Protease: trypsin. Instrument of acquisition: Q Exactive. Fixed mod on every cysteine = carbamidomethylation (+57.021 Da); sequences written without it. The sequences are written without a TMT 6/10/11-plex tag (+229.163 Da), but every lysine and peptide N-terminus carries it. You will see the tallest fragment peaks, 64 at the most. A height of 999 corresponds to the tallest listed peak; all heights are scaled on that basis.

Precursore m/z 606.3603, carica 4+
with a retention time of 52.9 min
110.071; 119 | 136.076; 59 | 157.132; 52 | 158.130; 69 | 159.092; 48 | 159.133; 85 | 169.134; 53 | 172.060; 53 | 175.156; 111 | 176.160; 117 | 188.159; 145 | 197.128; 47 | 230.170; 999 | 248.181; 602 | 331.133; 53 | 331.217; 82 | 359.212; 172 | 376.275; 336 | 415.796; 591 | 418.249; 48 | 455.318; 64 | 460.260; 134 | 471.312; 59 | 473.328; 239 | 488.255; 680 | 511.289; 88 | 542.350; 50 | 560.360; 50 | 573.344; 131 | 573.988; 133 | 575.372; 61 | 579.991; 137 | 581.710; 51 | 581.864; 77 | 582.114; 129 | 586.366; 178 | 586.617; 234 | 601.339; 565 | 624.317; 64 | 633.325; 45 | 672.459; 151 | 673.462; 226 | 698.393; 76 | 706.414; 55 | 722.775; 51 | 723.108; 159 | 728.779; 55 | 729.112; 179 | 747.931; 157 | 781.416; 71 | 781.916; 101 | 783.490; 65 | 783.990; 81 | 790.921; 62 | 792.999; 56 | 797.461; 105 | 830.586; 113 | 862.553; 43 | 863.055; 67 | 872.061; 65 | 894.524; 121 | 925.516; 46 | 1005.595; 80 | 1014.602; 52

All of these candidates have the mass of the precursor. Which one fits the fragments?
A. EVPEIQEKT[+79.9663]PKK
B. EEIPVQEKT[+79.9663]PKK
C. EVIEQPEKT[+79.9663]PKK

Choice B, EEIPVQEKT[+79.9663]PKK. b and y ion matches: 7 for A, 10 for B and 6 for C.

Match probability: 0.98
Assignments:
mz,ion
230.170,tag ion
331.217,a1
359.212,b1
376.275,y1
415.796,y3²⁺
460.260,a2
488.255,b2
573.344,a3
581.864,parent-H3PO4⁴⁺
582.114,parent-H3PO4⁴⁺ M+1
601.339,b3
698.393,b4
706.414,b8²⁺
747.931,b9-H3PO4²⁺
797.461,b5
830.586,y3
862.553,y9-H3PO4²⁺
863.055,y9-H3PO4²⁺ M+1
925.516,b6